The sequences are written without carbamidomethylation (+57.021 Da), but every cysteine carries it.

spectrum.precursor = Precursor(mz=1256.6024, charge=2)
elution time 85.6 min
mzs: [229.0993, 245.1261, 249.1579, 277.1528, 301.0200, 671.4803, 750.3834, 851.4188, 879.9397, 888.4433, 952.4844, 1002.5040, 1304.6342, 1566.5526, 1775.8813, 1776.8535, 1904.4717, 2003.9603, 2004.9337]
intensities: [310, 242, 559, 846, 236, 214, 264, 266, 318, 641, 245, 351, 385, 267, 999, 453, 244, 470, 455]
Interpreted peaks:
750.3834,y7+
952.4844,y9+ +TT
1304.6342,y13+
1775.8813,y17+
888.4433,y17++
2003.9603,y19+ +PM
1002.5040,y19++
277.1528,b2+ +LY
879.9397,y17-NH3++
249.1579,a2+
229.0993,int(PM)
245.1261,int(PF)
What it could be:
1) LYMTPMPFLNGGTHTTGSGLNFR - fairly high
Formula: C112H170N30O32S2 | Calculated mass: 2511.2039 Da | Precursor mass error: -5.4 ppm | Bond coverage: 6 of 22 | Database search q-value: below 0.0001 | Source protein: Plastocyanin-like domain-containing protein (NITMOv2_3660, A0A0K2GHG0) | Organism: Nitrospira moscoviensis | Neutral mass: 2511.190 Da

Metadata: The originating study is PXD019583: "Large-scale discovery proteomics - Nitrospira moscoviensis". The sample was taken from Nitrospira moscoviensis. Soluble proteins: bead/sonication lysis, TCA precipitation, urea, DTT/IAM, trypsin, high pH RP fractionation (8 fractions). Membranes: French press, ultracentrifugation, DDM solubilisation, LysC/trypsin/chymotrypsin digests, Oasis HLB. Nano-LC DDA on Q Exactive Plus, duplicate injections. Digestion of the proteins employed trypsin.